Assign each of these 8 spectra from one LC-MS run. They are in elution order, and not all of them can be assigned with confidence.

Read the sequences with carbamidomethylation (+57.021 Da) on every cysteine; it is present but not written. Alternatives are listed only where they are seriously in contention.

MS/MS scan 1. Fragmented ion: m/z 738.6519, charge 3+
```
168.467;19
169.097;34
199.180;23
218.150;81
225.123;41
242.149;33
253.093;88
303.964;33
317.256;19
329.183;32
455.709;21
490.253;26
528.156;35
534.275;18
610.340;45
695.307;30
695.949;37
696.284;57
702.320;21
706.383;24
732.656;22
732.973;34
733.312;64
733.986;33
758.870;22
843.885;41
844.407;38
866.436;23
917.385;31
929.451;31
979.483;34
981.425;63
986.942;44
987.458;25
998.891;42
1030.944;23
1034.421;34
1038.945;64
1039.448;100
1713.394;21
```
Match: HDCDLLREQYEEEQEAK with a sodium ion in place of a proton (+21.982 Da); the site is not settled
Confidence: 0.40
Annotation: 1039.448 is b8, 253.093 is b2, 218.150 is y2, 1038.945 is y16²⁺, 733.312 is precursor-NH3³⁺ 13C, 981.425 is y15²⁺, 998.891 is b15²⁺, 843.885 is y13²⁺, 528.156 is b4, 1034.421 is b16²⁺, 732.973 is precursor-NH3³⁺, 329.183 is y3-H2O, 732.656 is precursor-H2O³⁺, 455.709 is b7²⁺

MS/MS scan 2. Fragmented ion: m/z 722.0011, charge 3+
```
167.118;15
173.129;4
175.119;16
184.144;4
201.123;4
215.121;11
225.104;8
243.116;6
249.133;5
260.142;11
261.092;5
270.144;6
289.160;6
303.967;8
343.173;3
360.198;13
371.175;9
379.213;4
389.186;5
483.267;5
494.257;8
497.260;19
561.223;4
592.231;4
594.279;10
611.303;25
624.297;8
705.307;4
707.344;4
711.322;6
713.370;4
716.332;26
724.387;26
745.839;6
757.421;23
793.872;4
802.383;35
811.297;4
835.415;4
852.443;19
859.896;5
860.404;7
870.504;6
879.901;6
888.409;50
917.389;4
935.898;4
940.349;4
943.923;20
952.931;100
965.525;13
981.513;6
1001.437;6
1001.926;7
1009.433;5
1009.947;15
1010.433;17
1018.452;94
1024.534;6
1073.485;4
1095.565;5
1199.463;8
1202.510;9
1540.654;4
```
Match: KMEGDLNEMEIQLNHANR with a sodium ion in place of a proton (+21.982 Da) (unlocalised)
Confidence: 0.90
Annotation: 952.931 is y16²⁺, 1018.452 is y17²⁺, 888.409 is y15²⁺, 802.383 is y13²⁺, 716.332 is precursor-NH3³⁺, 724.387 is y6, 611.303 is y5, 943.923 is y16-H2O²⁺, 852.443 is y7, 497.260 is y4, 175.119 is y1, 1009.947 is y17-NH3²⁺, 965.525 is y8, 360.198 is y3, 260.142 is b2, 594.279 is y5-NH3, 371.175 is b3-H2O, 1199.463 is b10, 624.297 is y10²⁺, 860.404 is y14²⁺ 13C, 289.160 is y2, 745.839 is y12²⁺, 243.116 is b2-NH3, 879.901 is y15-NH3²⁺, 1009.433 is y17-H2O²⁺, 859.896 is y14²⁺, 389.186 is b3, 483.267 is y8²⁺, 249.133 is y4²⁺, 261.092 is internal-ME, 793.872 is y13-NH3²⁺, 917.389 is b8, 835.415 is y7-NH3, 561.223 is b5, 343.173 is y3-NH3

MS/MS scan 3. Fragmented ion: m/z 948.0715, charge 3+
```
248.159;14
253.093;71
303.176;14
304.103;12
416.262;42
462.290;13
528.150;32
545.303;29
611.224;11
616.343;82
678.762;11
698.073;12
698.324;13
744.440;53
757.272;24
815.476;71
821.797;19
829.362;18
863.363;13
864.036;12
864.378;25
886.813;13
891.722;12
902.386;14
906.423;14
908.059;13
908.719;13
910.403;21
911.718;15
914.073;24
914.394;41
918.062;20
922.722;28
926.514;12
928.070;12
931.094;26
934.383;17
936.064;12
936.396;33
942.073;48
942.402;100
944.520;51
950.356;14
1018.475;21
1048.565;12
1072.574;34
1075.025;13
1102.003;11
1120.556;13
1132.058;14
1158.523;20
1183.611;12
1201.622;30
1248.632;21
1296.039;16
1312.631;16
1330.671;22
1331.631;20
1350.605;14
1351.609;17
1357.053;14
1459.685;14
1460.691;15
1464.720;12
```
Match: HDCDLLREQYEEEQEAKAELQR with an iron(III) ion in place of three protons (+52.911 Da) (unlocalised)
Confidence: 0.90
Annotation: 942.402 is precursor-NH3³⁺, 616.343 is y5, 253.093 is b2, 815.476 is y7, 744.440 is y6, 944.520 is y8, 942.073 is precursor-H2O³⁺, 416.262 is y3, 1072.574 is y9, 528.150 is b4, 1201.622 is y10, 545.303 is y4, 864.378 is y20³⁺ 13C, 1330.671 is y11, 910.403 is b7, 1312.631 is y11-H2O, 1460.691 is y12 13C, 902.386 is y21³⁺, 1459.685 is y12, 303.176 is y2, 864.036 is y20³⁺, 1183.611 is y10-H2O, 926.514 is y8-H2O

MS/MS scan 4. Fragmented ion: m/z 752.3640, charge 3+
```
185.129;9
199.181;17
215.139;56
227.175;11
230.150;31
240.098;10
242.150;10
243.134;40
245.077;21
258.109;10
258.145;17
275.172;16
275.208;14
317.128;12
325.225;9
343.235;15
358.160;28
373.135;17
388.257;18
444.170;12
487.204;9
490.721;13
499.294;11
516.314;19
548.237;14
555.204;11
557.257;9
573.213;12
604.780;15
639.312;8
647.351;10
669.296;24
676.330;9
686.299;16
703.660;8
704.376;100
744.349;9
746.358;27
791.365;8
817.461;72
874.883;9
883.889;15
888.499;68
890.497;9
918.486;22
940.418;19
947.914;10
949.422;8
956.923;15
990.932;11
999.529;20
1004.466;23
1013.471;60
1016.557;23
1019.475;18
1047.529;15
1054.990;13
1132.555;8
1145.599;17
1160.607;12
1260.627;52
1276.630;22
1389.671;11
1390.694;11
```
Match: TKLEQQVDDLEGSLEQEKK, carrying a potassium ion in place of a proton (+37.956 Da) at an undetermined site
Confidence: 0.40
Annotation: 1013.471 is y17²⁺, 230.150 is b2, 358.160 is internal-DLE, 746.358 is precursor-H2O³⁺, 669.296 is b11²⁺, 1004.466 is y17-H2O²⁺, 918.486 is y8, 258.145 is y4-NH3²⁺, 343.235 is b3, 956.923 is y16²⁺, 883.889 is y15-NH3²⁺, 1047.529 is y9, 604.780 is b10²⁺, 275.208 is y2, 548.237 is b9²⁺, 490.721 is b8²⁺, 1054.990 is b18²⁺, 1160.607 is y10, 990.932 is b17²⁺, 947.914 is y16-H2O²⁺, 325.225 is b3-H2O

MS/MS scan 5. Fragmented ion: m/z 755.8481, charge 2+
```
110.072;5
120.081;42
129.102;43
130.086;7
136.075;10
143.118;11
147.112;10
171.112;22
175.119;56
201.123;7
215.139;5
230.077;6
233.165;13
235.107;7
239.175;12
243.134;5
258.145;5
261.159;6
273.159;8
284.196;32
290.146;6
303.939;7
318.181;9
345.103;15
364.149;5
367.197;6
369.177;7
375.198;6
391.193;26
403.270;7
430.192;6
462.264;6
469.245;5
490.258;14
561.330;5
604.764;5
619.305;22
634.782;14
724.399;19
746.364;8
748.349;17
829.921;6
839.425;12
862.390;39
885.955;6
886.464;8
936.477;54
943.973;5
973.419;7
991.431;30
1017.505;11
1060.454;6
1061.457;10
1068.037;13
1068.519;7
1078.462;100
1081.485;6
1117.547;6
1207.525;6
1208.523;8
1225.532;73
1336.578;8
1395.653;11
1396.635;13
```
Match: no peptide assigned

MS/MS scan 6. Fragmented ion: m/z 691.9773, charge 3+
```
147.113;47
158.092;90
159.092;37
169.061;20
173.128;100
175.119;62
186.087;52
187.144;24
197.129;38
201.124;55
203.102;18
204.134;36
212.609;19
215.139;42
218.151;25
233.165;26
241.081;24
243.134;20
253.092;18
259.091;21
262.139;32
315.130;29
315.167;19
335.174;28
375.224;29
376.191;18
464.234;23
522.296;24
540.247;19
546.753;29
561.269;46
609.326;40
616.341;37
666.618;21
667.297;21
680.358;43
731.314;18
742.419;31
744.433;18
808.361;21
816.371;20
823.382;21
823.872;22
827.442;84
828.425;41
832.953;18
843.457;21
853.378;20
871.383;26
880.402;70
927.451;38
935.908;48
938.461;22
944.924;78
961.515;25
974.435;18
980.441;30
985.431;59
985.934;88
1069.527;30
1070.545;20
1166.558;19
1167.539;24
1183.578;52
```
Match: NAENAIEALKEYEPEMGK with a potassium ion in place of a proton (+37.956 Da); the site is not settled
Confidence: 0.90
Annotation: 158.092 is a2, 944.924 is y16²⁺, 880.402 is y15²⁺, 186.087 is b2, 935.908 is b16²⁺, 147.113 is y1, 561.269 is y5, 204.134 is y2, 980.441 is y17²⁺, 546.753 is b10²⁺, 315.130 is b3, 335.174 is y3, 823.382 is y14²⁺, 169.061 is b2-NH3, 853.378 is y7, 731.314 is y12²⁺

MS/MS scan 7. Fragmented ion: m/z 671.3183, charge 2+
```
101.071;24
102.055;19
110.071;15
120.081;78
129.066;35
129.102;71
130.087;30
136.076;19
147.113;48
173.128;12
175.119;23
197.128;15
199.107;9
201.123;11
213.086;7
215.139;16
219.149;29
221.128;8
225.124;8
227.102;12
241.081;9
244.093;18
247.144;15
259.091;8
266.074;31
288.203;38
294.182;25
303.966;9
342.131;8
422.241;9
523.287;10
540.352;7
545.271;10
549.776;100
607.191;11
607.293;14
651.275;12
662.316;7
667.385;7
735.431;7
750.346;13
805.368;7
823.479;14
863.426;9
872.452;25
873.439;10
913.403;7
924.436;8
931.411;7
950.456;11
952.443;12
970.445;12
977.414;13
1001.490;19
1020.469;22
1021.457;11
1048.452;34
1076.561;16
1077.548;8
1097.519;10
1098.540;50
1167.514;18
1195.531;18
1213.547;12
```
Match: GADPEDVITGAFK plus a sodium ion in place of a proton (+21.982 Da), site not determined
Confidence: 0.90
Annotation: 549.776 is y10²⁺, 120.081 is F immonium, 129.102 is y1-H2O, 1098.540 is y10, 147.113 is y1, 129.066 is b2, 1048.452 is b11, 130.087 is y1-NH3, 294.182 is y2, 872.452 is y8, 101.071 is a2, 1001.490 is y9, 102.055 is E immonium, 244.093 is b3, 1195.531 is b12, 215.139 is internal-IT, 197.128 is internal-IT-H2O, 607.293 is y11²⁺, 977.414 is b10, 227.102 is internal-PE, 607.191 is b6, 523.287 is y5, 422.241 is y4, 199.107 is internal-PE-CO, 342.131 is internal-DPE, 735.431 is y7, 662.316 is precursor-H2O²⁺, 213.086 is internal-DP

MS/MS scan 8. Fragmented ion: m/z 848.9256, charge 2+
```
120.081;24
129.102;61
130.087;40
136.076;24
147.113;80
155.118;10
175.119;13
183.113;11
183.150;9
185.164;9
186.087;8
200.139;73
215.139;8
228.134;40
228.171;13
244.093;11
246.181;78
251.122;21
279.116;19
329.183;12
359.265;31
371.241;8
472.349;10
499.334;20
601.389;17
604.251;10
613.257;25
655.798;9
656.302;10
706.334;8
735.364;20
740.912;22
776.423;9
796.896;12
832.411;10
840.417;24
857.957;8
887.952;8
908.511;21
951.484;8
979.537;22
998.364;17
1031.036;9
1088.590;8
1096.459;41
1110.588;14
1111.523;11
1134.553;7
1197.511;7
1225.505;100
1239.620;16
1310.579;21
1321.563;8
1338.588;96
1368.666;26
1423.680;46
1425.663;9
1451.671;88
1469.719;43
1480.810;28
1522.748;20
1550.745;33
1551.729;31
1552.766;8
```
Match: NLTEEMAGLDEIIVK plus a sodium ion in place of a proton (+21.982 Da), site not determined
Confidence: 0.90
Annotation: 1225.505 is b11, 1338.588 is b12, 1451.671 is b13, 147.113 is y1, 246.181 is y2, 200.139 is a2, 129.102 is y1-H2O, 1423.680 is a13, 1469.719 is y13, 1096.459 is b10, 228.134 is b2, 130.087 is y1-NH3, 1550.745 is b14, 359.265 is y3, 1368.666 is y12, 840.417 is precursor-NH3²⁺, 979.537 is y9, 908.511 is y8, 1522.748 is a14, 735.364 is y13²⁺, 601.389 is y5, 1239.620 is y11, 1110.588 is y10, 228.171 is y2-H2O, 329.183 is b3, 472.349 is y4, 1321.563 is b12-NH3, 215.139 is internal-LT, 1197.511 is a11

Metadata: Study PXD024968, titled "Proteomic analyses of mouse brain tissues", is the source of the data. The biological source of the sample is Mus musculus. Proteins were proteolysed with trypsin. Which instrument and fragmentation? Q Exactive HF and HCD.